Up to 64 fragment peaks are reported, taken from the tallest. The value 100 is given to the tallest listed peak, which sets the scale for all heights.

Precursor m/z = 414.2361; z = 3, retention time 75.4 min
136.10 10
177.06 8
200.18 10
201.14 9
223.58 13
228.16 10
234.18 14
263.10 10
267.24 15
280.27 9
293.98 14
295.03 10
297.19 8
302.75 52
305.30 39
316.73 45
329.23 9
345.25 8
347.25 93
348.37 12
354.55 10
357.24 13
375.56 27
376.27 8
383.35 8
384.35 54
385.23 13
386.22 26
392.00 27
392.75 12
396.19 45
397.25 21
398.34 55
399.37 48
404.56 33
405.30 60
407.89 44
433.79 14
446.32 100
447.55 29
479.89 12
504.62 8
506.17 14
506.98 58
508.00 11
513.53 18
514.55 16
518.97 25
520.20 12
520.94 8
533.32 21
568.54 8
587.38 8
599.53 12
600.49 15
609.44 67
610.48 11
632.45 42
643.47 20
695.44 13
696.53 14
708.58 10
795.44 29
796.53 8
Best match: [Carbamidomethyl]-FKAEVYVLSK (confidence 65%); FK[Carbamidomethyl]AEVYVLSK (confidence 5%); anything else (confidence 30%)
Measured neutral mass: 1239.686 Da
Assigned peaks, assuming the first: Imm-Y 136.10, a1 177.06, y2 234.18, b4^2 267.24, y5^2 or a2 305.30, b5^2 316.73, y3-18 329.23, y3 347.25, a3 376.27, b3-18 386.22, b6^2 398.34, y4 446.32, b8^2 504.62, y9^2 518.97, b4 533.32, y5 609.44, y5 M+1 610.48, b5 632.45, y6 708.58, b6 795.44, b6 M+1 796.53

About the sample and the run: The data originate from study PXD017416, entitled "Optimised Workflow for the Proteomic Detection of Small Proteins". The origin of the sample is Bacillus subtilis subsp. subtilis str. 168. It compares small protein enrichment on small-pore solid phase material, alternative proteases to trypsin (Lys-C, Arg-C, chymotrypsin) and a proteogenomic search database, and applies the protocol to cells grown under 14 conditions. Conditions of this sample: strain: 168 trp+; material: cells; extract: trypsin digest; method: LTQ Orbitrap Elite, CID. Proteolysis was carried out with trypsin. Tandem mass spectra were obtained by CID. The fragment scans are low resolution (about ±0.5 m/z).